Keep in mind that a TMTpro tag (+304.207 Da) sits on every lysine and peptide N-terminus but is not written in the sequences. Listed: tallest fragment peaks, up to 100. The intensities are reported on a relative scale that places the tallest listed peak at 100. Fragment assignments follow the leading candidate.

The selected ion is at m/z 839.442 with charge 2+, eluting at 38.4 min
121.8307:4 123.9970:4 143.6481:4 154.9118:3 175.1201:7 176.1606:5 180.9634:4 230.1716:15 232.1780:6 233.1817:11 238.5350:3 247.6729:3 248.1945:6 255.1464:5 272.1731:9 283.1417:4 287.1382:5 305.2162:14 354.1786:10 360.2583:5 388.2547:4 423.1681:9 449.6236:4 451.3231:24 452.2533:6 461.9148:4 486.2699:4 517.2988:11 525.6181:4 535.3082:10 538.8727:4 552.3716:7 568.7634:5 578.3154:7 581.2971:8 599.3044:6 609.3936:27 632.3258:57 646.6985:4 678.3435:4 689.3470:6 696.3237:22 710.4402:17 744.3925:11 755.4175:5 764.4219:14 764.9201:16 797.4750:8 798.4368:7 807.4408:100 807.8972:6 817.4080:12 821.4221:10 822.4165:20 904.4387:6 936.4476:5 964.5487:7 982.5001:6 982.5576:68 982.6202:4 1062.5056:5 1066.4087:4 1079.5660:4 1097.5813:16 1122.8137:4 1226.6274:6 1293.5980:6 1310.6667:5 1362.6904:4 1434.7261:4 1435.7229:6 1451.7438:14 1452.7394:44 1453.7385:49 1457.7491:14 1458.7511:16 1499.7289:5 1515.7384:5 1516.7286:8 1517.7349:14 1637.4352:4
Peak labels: 451.3231: y1 +K, 982.5576: y6, 1097.5813: y7 +D, 1226.6274: y8 +E, 452.2533: b1 +M[Oxidation], 581.2971: b2 +E, 696.3237: b3 +D, 964.5487: y6-H2O, 517.2988: b2-CH4SO, 632.3258: b3-CH4SO, 807.4408: parent-CH4SO++, 305.2162: tag ion
Putative IDs:
* M[Oxidation]EDSPTM[Oxidation]VK (prob. 0.95)
PTMs: oxidation on M1 and oxidation on M7 | Monoisotopic mass: 1676.8610 Da | Intensity explained: 37% | Bonds covered: 4 of 8 | Taxon: Mus musculus

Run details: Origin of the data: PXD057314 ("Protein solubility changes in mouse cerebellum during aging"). The biological source of the sample is Mus musculus. Sample details: run type: fraction series; material: cerebellum; fraction: 54. Digest: trypsin. Instrument: Orbitrap Exploris 480 (fragmentation by HCD).